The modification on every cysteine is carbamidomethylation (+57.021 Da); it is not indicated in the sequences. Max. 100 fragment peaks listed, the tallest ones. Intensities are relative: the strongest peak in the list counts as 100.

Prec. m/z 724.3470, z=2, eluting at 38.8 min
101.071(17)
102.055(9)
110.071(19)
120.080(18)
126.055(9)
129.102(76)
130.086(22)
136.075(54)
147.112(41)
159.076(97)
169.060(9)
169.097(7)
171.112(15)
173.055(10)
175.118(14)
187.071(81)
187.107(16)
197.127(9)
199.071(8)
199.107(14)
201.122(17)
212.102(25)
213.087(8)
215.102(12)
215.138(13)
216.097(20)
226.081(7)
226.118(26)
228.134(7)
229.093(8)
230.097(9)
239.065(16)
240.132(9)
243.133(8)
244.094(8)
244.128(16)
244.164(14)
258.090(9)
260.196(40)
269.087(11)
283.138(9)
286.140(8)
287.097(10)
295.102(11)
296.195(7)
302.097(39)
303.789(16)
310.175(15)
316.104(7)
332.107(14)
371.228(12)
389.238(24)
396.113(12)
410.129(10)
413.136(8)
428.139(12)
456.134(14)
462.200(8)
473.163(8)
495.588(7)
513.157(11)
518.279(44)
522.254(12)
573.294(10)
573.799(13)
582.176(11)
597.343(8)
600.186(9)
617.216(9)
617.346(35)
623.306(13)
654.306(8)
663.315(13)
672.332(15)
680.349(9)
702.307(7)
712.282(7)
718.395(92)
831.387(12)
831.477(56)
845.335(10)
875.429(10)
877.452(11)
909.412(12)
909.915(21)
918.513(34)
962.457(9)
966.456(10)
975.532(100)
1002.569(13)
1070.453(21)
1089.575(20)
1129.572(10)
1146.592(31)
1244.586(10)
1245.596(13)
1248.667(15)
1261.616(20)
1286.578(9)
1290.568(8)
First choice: DADGNGSITVEELK - 99%
Mods: none
Theoretical neutral mass: 1446.6838 Da
From protein: Calmodulin-like (LOC116305663, A0A6P8IVY9)
Protein positions: 94-107
Observed mass: 1446.679 Da
Order not shown by the fragments: D1-A2
Peak annotations:
ion	m/z
immonium E	102.055
y1-H2O	129.102
y1-NH3	130.086
y1	147.112
a2	159.076
b2-H2O	169.060
int. DG	173.055
b2	187.071
int. IT-H2O	197.127
int. SI	201.122
int. IT	215.138
int. GNG	229.093
int. EL	243.133
int. ADG	244.094
y2	260.196
int. DGN	287.097
b3	302.097
y3-H2O	371.228
y3	389.238
b5-NH3	456.134
b5	473.163
b6-NH3	513.157
y4	518.279
y11^2+	573.799
b7-NH3	600.186
b7	617.216
y5	617.346
b8-H2O	712.282
y6	718.395
y7	831.477
y8	918.513
y9	975.532
y10	1089.575
y11-NH3	1129.572
y11	1146.592
y12-NH3	1244.586
y12-NH3 13C	1245.596
y12	1261.616

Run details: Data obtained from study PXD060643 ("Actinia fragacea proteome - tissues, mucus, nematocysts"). The biological material was derived from Actinia fragacea. Proteome survey of the sea anemone Actinia fragacea, comparing the venomous nematocyst extract with four tissues (acrorhagi, tentacles, mesenteric filaments, column) and mucus secretion. Nematocysts were isolated from pooled tentacles of specimen batches, and tissues and mucus were dissected from three specimens, to catalogue toxins, antimicrobial peptides and other bioactive proteins. Sample conditions: extract: SDT buffer protein extract, trypsin digest. Protein digestion was performed with trypsin. The mass spectrometer used was Q Exactive HF, with HCD as the fragmentation method.